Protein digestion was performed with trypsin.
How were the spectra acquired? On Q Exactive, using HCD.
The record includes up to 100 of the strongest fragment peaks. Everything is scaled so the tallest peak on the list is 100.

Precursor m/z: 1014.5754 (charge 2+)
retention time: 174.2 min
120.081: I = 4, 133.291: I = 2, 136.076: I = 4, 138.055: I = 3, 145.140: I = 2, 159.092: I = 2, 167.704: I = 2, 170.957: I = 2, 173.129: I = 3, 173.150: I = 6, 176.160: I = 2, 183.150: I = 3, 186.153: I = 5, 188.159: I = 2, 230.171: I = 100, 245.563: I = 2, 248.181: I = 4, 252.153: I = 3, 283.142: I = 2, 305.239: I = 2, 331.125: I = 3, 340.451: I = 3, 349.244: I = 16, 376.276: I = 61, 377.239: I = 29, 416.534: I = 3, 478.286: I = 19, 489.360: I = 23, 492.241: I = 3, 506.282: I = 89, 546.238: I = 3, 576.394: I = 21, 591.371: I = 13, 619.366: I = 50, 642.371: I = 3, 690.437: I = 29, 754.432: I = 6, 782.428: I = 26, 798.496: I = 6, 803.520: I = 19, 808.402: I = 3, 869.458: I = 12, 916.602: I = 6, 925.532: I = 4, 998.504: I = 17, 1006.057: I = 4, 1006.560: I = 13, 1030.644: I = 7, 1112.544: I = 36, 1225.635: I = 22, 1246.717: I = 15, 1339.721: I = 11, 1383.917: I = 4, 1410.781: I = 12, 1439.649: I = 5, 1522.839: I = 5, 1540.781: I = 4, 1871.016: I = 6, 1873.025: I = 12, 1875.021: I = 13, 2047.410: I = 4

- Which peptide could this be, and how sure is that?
  [TMT6plex]-FEIYSENILNSLK[TMT6plex] 0.99

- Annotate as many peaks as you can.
  - y1, 376.28
- y2, 489.36
- y3, 576.39
- y4, 690.44
- y5, 803.52
- y6, 916.60
- y7, 1030.64
- y9, 1246.72
- b1, 377.24
- b2, 506.28
- b3, 619.37
- b4, 782.43
- b5, 869.46
- b6, 998.50
- b7, 1112.54
- b8, 1225.64
- a1, 349.24
- a2, 478.29
- a3, 591.37
- a4, 754.43
- p-NH3^2+, 1006.06
- int SEN, 331.13
- imm F, 120.08
- imm Y, 136.08
- whole tag, 230.17

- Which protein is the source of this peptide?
  Collagen alpha-6(VI) chain (COL6A6, A6NMZ7), residues 1254 to 1266.

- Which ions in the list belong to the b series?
  b1, b2, b3, b4, b5, b6, b7 and b8.